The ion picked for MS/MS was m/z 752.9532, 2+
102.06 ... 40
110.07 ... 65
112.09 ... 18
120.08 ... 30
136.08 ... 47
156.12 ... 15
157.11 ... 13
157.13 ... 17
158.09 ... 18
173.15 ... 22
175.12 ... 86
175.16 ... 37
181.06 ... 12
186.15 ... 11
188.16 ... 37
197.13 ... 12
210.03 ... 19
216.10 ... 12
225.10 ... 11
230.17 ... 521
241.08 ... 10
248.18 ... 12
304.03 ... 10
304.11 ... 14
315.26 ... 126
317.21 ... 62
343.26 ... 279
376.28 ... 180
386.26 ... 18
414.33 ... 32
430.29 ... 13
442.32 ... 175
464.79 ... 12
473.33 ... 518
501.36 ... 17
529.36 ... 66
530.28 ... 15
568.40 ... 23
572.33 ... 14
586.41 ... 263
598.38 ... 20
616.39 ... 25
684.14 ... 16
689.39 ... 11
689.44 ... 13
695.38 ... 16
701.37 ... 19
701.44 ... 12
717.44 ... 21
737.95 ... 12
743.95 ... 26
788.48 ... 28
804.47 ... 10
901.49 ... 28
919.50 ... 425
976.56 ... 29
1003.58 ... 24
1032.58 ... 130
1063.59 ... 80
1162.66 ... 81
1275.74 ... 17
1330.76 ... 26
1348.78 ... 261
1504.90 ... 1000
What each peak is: 376.28 y(1); 473.33 y(2); 586.41 y(3); 701.44 y(4); 788.48 y(5); 976.56 y(7); 1063.59 y(8); 1162.66 y(9); 343.26 b(1); 442.32 b(2); 529.36 b(3); 616.39 b(4); 717.44 b(5); 804.47 b(6); 919.50 b(7); 1032.58 b(8); 568.40 y(3)-H2O; 598.38 b(4)-H2O; 901.49 b(7)-H2O; 315.26 a(1); 414.33 a(2); 501.36 a(3); 689.44 a(5); 743.95 precursor-H2O++; 1504.90 precursor; 304.11 int(TSD); 230.17 intact tag
Candidates:
1) [TMT6plex]-LVSSTSDLPK[TMT6plex] - confident
Modifications: a TMT 6/10/11-plex tag on the N-terminus and a TMT 6/10/11-plex tag on K10; Formula: C61[13C]8H119N13[15N]2O21; Theoretical neutral mass: 1503.8914 Da; Precursor error: +0.3 ppm; Explained intensity: 79%; Bond coverage: 9 of 9; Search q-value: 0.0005; Protein match: Hydroxymethylglutaryl-CoA synthase, mitochondrial (HMGCS2, P54868); Measured neutral mass: 1503.892 Da; Residues whose order the peaks leave open: none

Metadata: Origin (species): Homo sapiens. Digestion was done with trypsin. Acquired on Q Exactive HF-X. Note that fragments of known charge are reported as if singly charged.